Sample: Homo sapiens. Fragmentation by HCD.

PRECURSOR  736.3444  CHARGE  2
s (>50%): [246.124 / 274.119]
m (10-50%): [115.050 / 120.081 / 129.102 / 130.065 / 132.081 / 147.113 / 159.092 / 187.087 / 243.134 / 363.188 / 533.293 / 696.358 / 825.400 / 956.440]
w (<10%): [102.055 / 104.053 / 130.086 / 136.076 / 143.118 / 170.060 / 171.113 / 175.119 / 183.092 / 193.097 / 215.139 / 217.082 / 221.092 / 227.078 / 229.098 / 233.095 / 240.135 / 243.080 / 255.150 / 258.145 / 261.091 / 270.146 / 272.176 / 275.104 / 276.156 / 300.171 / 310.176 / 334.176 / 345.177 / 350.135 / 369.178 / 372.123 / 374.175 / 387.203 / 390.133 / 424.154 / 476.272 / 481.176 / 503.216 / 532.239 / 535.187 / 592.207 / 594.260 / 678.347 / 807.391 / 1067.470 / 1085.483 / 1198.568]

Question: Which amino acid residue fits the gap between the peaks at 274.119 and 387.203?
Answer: The gap equals 113.084 and corresponds to leucine or isoleucine (L/I), which has a residue mass of 113.084.

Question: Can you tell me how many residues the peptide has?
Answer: Peptide length = 12 residues.

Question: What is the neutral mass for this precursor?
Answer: In daltons, 1470.674, from (m/z − 1.00728) × 2.

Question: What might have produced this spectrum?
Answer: SWLEMEYGLSEK (firm, 99%)

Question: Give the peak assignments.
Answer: 147.113: y1 +K, 276.156: y2 +E, 363.188: y3 +S, 476.272: y4 +L, 533.293: y5 +G, 696.358: y6 +Y, 825.400: y7 +E, 956.440: y8 +M, 1085.483: y9 +E, 1198.568: y10 +L, 274.119: b2 +SW, 387.203: b3 +L, 129.102: y1-H2O, 130.086: y1-NH3, 258.145: y2-H2O, 345.177: y3-H2O, 678.347: y6-H2O, 807.391: y7-H2O, 1067.470: y9-H2O, 246.124: a2, 143.118: GL-CO internal, 171.113: GL internal, 193.097: YG-CO internal, 215.139: LE-CO internal, 217.082: SE internal, 221.092: YG internal, 233.095: EM-CO internal, 243.080: EM-H2O internal, 243.134: LE internal, 261.091: EM internal, 272.176: WL-CO internal, 300.171: WL internal, 334.176: YGL internal, 350.135: EYG internal, 372.123: EME-H2O internal, 374.175: LEM internal, 390.133: EME internal, 424.154: MEY internal, 481.176: MEYG internal, 503.216: LEME internal, 102.055: imm(E), 104.053: imm(M), 136.076: imm(Y), 159.092: imm(W)

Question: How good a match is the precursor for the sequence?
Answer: Since the calculated m/z is 736.3423, the error works out to +2.8 ppm.

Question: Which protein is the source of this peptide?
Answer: Peptidyl-prolyl cis-trans isomerase FKBP5 (FKBP5, Q13451), residues 296 to 307.

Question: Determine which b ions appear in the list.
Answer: b2 and b3.